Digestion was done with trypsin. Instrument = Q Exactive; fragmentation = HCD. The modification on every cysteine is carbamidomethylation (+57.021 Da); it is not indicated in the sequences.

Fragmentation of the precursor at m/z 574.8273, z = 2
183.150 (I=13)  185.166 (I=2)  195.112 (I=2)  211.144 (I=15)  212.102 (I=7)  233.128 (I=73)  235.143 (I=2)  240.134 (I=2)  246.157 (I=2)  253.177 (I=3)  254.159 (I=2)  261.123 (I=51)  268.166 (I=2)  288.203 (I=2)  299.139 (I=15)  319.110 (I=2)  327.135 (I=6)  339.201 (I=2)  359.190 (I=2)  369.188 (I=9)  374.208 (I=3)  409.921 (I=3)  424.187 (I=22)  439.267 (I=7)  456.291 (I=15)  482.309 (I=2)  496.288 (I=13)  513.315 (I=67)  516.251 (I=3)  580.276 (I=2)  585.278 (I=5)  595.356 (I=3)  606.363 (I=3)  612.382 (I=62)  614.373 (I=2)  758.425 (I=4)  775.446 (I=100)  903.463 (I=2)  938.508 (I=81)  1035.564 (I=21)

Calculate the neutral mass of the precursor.
It is 1147.640 Da, since (m/z − 1.00728) × 2 gives that value.

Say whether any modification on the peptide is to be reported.
No, nothing to report.

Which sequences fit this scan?
IPYYVGPLAR - very high

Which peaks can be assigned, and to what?
- a2, 183.150
- b2, 211.144
- int(PY-CO), 233.128
- y2, 246.157
- int(PY), 261.123
- int(GPL), 268.166
- int(YY-CO), 299.139
- int(YY), 327.135
- int(GPLA), 339.201
- b3, 374.208
- int(PYY), 424.187
- y4-NH3, 439.267
- y4, 456.291
- y5-NH3, 496.288
- y5, 513.315
- int(PYYVG), 580.276
- y6-NH3, 595.356
- y6, 612.382
- y7-NH3, 758.425
- y7, 775.446
- y8, 938.508
- y9, 1035.564